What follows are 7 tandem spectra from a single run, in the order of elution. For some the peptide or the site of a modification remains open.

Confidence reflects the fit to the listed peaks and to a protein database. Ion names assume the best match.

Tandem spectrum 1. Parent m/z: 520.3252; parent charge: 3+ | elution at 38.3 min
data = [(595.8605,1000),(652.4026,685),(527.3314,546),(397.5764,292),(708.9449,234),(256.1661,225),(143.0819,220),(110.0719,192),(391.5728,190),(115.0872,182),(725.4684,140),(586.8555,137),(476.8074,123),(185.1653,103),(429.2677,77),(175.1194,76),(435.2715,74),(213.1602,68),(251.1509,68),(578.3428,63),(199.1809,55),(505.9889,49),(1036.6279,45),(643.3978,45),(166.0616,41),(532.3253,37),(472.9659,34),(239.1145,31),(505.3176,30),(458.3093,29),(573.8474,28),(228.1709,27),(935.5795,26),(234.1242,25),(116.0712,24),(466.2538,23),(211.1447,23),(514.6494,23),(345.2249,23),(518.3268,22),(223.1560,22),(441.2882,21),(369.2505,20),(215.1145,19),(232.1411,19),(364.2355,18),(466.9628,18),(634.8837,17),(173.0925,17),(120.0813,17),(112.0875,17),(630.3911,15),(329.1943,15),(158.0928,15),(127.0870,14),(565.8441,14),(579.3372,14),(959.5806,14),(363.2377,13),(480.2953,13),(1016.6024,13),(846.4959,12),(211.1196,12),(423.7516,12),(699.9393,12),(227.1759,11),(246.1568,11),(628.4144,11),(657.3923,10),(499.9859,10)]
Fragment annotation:
175.1194	y1+
232.1411	y2+
345.2249	y3+
458.3093	y4+
628.4144	y6+
725.4684	y7+
363.2377	y7++
441.2882	y8++
476.8074	y9++
527.3314	y10++
595.8605	y11++
397.5764	y11+++
652.4026	y12++
435.2715	y12+++
708.9449	y13++
472.9659	y13+++
143.0819	b1+
256.1661	b2+
369.2505	b3+
158.0928	y1-NH3+
215.1145	y2-NH3+
935.5795	y9-NH3+
1036.6279	y10-NH3+
518.3268	y10-H2O++
586.8555	y11-H2O++
643.3978	y12-H2O++
699.9393	y13-H2O++
115.0872	a1+
228.1709	a2+
514.6494	parent-NH3+++
173.0925	int(TA)
199.1809	int(II-CO)
211.1196	int(HT-CO)
223.1560	int(IH-CO)
227.1759	int(II)
239.1145	int(HT)
251.1509	int(IH)
329.1943	int(TAR)
364.2355	int(IIH)
466.2538	int(HTAR)
110.0719	immonium H
112.0875	immonium R-NH3
Candidate sequences:
1. (+43.01)-VIIHTARPGIIIGR 0.85
Precursor error: +4.5 ppm
Explained intensity: 83%
Residues whose order the peaks leave open: G9-I10

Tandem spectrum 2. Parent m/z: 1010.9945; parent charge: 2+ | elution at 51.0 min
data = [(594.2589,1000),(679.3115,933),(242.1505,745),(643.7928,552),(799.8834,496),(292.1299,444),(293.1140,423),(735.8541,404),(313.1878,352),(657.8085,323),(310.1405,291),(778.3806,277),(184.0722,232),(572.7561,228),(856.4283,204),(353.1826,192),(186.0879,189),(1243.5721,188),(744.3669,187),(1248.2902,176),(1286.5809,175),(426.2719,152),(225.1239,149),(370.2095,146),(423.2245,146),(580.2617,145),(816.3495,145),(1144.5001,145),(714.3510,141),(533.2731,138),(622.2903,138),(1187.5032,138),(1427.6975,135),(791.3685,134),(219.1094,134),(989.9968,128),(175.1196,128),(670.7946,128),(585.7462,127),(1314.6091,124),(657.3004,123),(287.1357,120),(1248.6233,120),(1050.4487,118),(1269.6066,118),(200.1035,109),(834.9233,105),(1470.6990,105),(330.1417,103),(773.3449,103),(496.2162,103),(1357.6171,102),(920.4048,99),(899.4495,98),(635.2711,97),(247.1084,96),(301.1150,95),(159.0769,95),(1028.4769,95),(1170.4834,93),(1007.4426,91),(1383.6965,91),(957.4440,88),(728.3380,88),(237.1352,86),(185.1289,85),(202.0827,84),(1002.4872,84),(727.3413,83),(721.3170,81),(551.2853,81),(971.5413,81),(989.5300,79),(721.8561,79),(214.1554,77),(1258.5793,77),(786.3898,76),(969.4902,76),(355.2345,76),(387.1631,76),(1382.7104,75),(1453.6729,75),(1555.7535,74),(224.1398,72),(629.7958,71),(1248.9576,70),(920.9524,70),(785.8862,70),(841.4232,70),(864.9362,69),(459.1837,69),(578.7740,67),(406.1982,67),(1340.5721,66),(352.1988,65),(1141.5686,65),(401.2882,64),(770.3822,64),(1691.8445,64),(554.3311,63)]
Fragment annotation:
310.1405	y2+
423.2245	y3+
551.2853	y4+
971.5413	y8+
1691.8445	y15+
202.0827	b2+
330.1417	b3+
387.1631	b4+
816.3495	b8+
1050.4487	b10+
1187.5032	b11+
594.2589	b11++
1286.5809	b12+
643.7928	b12++
1357.6171	b13+
679.3115	b13++
1470.6990	b14+
735.8541	b14++
799.8834	b15++
856.4283	b16++
292.1299	y2-H2O+
293.1140	y2-NH3+
406.1982	y3-NH3+
533.2731	y4-H2O+
184.0722	b2-H2O+
1170.4834	b11-NH3+
585.7462	b11-NH3++
670.7946	b13-NH3++
1453.6729	b14-NH3+
727.3413	b14-NH3++
791.3685	b15-NH3++
1258.5793	a12+
1002.4872	parent-NH3++
185.1289	int(AL)
186.0879	int(QG)
200.1035	int(AQ)
214.1554	int(LQ-CO)
237.1352	int(HV)
242.1505	int(LQ)
301.1150	int(QGD)
313.1878	int(ALQ)
355.2345	int(LQL)
370.2095	int(QLQ)
426.2719	int(ALQL)
Candidate sequences:
1. (+43.01)-SAQGDKADSFHVALQLQY 0.70

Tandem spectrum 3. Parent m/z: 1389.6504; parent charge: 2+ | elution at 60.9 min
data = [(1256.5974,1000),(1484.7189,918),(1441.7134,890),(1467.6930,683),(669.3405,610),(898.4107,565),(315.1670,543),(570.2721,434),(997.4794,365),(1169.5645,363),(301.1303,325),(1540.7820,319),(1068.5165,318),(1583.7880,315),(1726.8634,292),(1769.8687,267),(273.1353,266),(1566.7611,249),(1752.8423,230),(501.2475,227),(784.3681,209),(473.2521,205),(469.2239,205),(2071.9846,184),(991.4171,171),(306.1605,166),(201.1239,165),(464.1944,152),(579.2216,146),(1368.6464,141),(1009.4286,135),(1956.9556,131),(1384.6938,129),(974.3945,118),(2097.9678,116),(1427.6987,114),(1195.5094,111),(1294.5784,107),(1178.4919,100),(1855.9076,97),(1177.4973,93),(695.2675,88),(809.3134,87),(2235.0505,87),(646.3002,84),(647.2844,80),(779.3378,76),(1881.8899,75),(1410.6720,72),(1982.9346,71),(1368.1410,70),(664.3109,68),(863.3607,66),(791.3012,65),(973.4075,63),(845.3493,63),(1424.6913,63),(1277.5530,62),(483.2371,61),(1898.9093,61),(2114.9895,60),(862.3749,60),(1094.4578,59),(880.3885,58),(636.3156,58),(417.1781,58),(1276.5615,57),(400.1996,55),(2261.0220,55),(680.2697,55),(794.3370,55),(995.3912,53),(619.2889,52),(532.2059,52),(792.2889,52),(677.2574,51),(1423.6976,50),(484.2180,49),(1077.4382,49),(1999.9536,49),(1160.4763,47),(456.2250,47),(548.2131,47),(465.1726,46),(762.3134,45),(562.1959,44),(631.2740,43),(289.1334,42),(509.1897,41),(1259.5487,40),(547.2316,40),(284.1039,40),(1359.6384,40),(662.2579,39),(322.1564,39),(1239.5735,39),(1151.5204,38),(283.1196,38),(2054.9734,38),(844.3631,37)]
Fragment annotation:
306.1605	y2+
469.2239	y3+
570.2721	y4+
669.3405	y5+
784.3681	y6+
898.4107	y7+
997.4794	y8+
1068.5165	y9+
1169.5645	y10+
1256.5974	y11+
1427.6987	y12+
1484.7189	y13+
1583.7880	y14+
1769.8687	y15+
1898.9093	y16+
1999.9536	y17+
2114.9895	y18+
201.1239	b2+
315.1670	b3+
501.2475	b4+
664.3109	b5+
779.3378	b6+
880.3885	b7+
1009.4286	b8+
1195.5094	b9+
1294.5784	b10+
289.1334	y2-NH3+
1239.5735	y11-NH3+
1410.6720	y12-NH3+
1467.6930	y13-NH3+
1566.7611	y14-NH3+
1752.8423	y15-NH3+
1881.8899	y16-NH3+
1982.9346	y17-NH3+
2097.9678	y18-NH3+
2261.0220	y19-NH3+
483.2371	b4-H2O+
484.2180	b4-NH3+
646.3002	b5-H2O+
647.2844	b5-NH3+
762.3134	b6-NH3+
862.3749	b7-H2O+
863.3607	b7-NH3+
991.4171	b8-H2O+
1177.4973	b9-H2O+
1178.4919	b9-NH3+
1276.5615	b10-H2O+
1277.5530	b10-NH3+
473.2521	a4+
636.3156	a5+
273.1353	int(NW-CO)
301.1303	int(NW)
400.1996	int(VNW)
417.1781	int(TEW)
464.1944	int(NWY)
509.1897	int(YDTE)
532.2059	int(DTEW)
579.2216	int(NWYD)
Candidate sequences:
1. TVNWYDTEWVGK(+43.01)STAVNDVTYMR 0.90
Precursor error: +3.9 ppm
Explained intensity: 74%
Residues whose order the peaks leave open: T1-V2, M22-R23

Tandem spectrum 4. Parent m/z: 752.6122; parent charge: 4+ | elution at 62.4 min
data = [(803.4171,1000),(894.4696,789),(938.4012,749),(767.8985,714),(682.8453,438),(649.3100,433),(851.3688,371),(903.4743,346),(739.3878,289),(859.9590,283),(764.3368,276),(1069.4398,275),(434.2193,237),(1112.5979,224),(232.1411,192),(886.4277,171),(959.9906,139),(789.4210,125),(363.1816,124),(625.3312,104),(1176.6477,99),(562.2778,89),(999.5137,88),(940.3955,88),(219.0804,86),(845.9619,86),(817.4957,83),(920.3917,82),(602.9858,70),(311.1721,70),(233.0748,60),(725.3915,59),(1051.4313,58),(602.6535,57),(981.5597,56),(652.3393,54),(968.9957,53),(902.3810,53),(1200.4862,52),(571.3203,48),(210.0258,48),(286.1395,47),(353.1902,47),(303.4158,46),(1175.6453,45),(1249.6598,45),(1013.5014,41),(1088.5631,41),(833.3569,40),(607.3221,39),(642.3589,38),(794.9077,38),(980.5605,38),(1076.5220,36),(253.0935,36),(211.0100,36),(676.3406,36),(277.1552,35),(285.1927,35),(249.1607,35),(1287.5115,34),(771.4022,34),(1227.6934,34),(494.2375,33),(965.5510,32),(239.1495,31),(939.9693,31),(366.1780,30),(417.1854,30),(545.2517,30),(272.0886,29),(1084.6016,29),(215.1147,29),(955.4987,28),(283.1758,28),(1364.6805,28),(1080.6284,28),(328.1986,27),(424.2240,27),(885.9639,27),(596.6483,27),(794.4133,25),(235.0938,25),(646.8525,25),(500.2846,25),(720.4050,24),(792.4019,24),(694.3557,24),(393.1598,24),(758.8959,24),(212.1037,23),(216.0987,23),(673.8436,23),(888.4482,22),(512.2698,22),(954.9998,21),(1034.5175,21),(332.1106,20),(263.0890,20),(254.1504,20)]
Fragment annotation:
232.1411	y2+
363.1816	y3+
434.2193	y4+
562.2778	y5+
649.3100	y6+
764.3368	y7+
851.3688	y8+
938.4012	y9+
1069.4398	y10+
1200.4862	y11+
1287.5115	y12+
500.2846	b4+
571.3203	b5+
642.3589	b6+
771.4022	b7+
886.4277	b8+
999.5137	b9+
1112.5979	b10+
1249.6598	b11+
625.3312	b11++
1364.6805	b12+
682.8453	b12++
739.3878	b13++
767.8985	b14++
512.2698	b14+++
803.4171	b15++
859.9590	b16++
903.4743	b17++
602.6535	b17+++
968.9957	b18++
1034.5175	b19++
215.1147	y2-NH3+
545.2517	y5-NH3+
833.3569	y8-H2O+
920.3917	y9-H2O+
1051.4313	y10-H2O+
673.8436	b12-H2O++
758.8959	b14-H2O++
794.4133	b15-H2O++
794.9077	b15-NH3++
894.4696	b17-H2O++
959.9906	b18-H2O++
1084.6016	a10+
216.0987	int(SQ)
219.0804	int(SM)
235.0938	int(MM-CO)
253.0935	int(HD)
263.0890	int(MM)
286.1395	int(DLG)
366.1780	int(LHD)
602.9858	b17+++ isotope
Candidate sequences:
1. RETIAAEDILHDLGAISMMSSDSQAMGR selected as M+2 0.99
Explained intensity: 81%
Residues whose order the peaks leave open: R1-I4, G27-R28

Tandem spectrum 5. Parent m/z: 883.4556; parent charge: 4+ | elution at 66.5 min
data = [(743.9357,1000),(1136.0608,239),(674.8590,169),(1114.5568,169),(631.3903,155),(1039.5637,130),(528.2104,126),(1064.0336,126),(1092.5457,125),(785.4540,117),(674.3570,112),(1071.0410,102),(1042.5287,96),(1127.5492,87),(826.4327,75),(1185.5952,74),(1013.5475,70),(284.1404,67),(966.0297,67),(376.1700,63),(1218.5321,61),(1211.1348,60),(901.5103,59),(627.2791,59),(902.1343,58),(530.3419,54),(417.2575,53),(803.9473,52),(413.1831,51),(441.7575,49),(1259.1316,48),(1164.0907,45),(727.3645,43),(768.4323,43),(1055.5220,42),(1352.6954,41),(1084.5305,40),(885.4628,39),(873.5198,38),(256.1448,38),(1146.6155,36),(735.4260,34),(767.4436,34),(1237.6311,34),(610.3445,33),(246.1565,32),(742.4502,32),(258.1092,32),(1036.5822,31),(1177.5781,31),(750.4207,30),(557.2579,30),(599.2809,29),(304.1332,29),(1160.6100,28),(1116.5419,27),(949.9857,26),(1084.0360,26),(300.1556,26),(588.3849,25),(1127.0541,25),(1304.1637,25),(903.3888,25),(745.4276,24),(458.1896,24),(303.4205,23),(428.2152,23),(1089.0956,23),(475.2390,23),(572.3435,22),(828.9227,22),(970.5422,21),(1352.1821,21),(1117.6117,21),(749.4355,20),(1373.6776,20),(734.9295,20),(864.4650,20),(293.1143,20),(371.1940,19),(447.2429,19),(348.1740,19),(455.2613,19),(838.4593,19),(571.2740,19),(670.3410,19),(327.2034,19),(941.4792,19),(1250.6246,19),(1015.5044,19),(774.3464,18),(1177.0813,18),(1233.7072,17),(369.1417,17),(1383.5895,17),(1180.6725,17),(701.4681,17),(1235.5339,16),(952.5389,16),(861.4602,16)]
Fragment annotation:
610.3445	y5+
952.5389	y9+
1233.7072	y12+
743.9357	y14++
901.5103	y17++
966.0297	y18++
1039.5637	y19++
1089.0956	y20++
1146.6155	y21++
1211.1348	y22++
1304.1637	y23++
1352.6954	y24++
902.1343	y24+++
300.1556	b3+
428.2152	b4+
557.2579	b5+
670.3410	b6+
727.3645	b7+
826.4327	b8+
864.4650	y8-NH3+
734.9295	y14-H2O++
735.4260	y14-NH3++
1092.5457	b10-NH3+
371.1940	int(QEL)
413.1831	int(PWE)
458.1896	int(AEQE)
528.2104	int(PWED)
627.2791	int(PWEDV)
774.3464	int(PWEDVF)
Candidate sequences:
1. VAEQELGVPWEDVFESIDPRPLAAGTIAQVHR selected as M+1 0.90
Explained intensity: 41%
Residues whose order the peaks leave open: V1-E3, S16-D18, P19-R20, P21-A23, A24-I27, A28-R32

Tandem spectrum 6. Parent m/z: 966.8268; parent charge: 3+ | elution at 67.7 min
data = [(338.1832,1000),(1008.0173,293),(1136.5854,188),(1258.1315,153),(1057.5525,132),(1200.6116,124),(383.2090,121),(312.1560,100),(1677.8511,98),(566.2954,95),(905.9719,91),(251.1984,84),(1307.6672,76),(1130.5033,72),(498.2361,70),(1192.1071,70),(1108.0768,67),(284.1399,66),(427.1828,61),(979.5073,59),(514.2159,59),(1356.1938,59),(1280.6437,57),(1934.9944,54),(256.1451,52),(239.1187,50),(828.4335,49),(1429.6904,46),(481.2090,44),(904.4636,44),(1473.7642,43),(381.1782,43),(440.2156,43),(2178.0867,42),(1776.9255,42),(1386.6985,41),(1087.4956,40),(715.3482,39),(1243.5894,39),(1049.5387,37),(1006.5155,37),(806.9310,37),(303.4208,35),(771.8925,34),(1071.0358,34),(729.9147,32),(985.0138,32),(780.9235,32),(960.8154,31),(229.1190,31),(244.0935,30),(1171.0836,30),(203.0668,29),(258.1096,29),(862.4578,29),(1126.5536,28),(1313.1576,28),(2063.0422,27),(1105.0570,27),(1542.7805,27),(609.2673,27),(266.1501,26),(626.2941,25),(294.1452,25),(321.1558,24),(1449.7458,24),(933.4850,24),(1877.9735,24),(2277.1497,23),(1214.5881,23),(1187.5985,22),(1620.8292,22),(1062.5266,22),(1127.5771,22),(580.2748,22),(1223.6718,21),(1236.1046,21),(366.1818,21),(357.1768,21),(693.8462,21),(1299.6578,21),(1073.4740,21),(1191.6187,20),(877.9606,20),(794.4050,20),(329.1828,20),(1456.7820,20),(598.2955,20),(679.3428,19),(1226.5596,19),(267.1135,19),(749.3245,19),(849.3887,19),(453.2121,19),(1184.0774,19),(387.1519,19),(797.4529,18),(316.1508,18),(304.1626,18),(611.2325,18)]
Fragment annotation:
338.1832	y2+
453.2121	y3+
566.2954	y4+
794.4050	y6+
780.9235	y13++
862.4578	y14++
905.9719	y15++
979.5073	y16++
1008.0173	y17++
1057.5525	y18++
1108.0768	y19++
1136.5854	y20++
1200.6116	y21++
1258.1315	y22++
1307.6672	y23++
1356.1938	y24++
904.4636	y24+++
284.1399	b2+
383.2090	b3+
498.2361	b4+
626.2941	b5+
1280.6437	b23++
321.1558	y2-NH3+
933.4850	y7-NH3+
1456.7820	y12-NH3+
1127.5771	y20-H2O++
1191.6187	y21-H2O++
1192.1071	y21-NH3++
609.2673	b5-NH3+
256.1451	a2+
960.8154	parent-NH3+++
229.1190	int(LD)
244.0935	int(DQ)
312.1560	int(PVD)
440.2156	int(PVDQ)
Candidate sequences:
1. WPVDQGTVGFSYSPIEALRLDIDYR selected as M+1 0.99
Explained intensity: 61%
Residues whose order the peaks leave open: S13-R19, L20-D21, Y24-R25

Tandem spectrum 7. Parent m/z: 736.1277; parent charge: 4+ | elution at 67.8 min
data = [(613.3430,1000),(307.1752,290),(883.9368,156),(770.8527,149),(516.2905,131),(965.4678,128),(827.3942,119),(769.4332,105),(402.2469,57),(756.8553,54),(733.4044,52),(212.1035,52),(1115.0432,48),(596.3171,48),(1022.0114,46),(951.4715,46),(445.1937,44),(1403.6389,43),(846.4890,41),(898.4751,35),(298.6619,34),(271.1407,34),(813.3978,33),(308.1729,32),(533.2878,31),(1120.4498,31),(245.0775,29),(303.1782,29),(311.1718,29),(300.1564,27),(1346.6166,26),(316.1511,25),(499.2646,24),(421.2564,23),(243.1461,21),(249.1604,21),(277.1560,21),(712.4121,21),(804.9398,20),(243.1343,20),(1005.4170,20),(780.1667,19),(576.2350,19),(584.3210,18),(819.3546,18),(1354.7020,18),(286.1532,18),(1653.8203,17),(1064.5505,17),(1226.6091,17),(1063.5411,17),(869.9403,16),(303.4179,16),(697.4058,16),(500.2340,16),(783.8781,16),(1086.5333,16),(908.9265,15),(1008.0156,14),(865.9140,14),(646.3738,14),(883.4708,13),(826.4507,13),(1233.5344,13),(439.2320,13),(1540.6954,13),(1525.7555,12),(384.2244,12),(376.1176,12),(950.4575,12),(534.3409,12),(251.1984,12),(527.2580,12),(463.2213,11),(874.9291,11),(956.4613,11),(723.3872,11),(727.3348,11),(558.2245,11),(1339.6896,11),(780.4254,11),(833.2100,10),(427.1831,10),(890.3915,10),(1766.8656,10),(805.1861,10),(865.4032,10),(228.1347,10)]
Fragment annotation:
303.1782	y2+
402.2469	y3+
516.2905	y4+
613.3430	y5+
307.1752	y5++
712.4121	y6+
769.4332	y7+
898.4751	y8+
316.1511	b3+
445.1937	b4+
576.2350	b5+
819.3546	b7+
890.3915	b8+
1005.4170	b9+
1120.4498	b10+
1233.5344	b11+
1346.6166	b12+
1403.6389	b13+
1540.6954	b14+
770.8527	b14++
827.3942	b15++
1766.8656	b16+
883.9368	b16++
965.4678	b17++
1022.0114	b18++
1086.5333	b19++
1115.0432	b20++
286.1532	y2-NH3+
499.2646	y4-NH3+
596.3171	y5-NH3+
298.6619	y5-NH3++
427.1831	b4-H2O+
558.2245	b5-H2O+
874.9291	b16-H2O++
956.4613	b17-H2O++
212.1035	int(PN)
228.1347	int(VQ)
243.1343	int(LE)
245.0775	int(DE)
249.1604	int(LY-CO)
277.1560	int(LY)
300.1564	int(LEG)
308.1729	int(IGH)
311.1718	int(VPN)
376.1176	int(DEM)
421.2564	int(LIGH)
439.2320	int(PNVQ)
463.2213	int(YLEG)
Candidate sequences:
1. SIDEMKDADDLIGHILYLEGVPNVQR selected as M+1 0.99
Explained intensity: 80%
Residues whose order the peaks leave open: S1-D3, K6-D7, Q25-R26

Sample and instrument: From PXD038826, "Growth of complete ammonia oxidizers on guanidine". Derived from Candidatus Nitrospira inopinata. The peptides result from digestion with trypsin. The mass spectrometer used was Q Exactive HF, with HCD as the fragmentation method.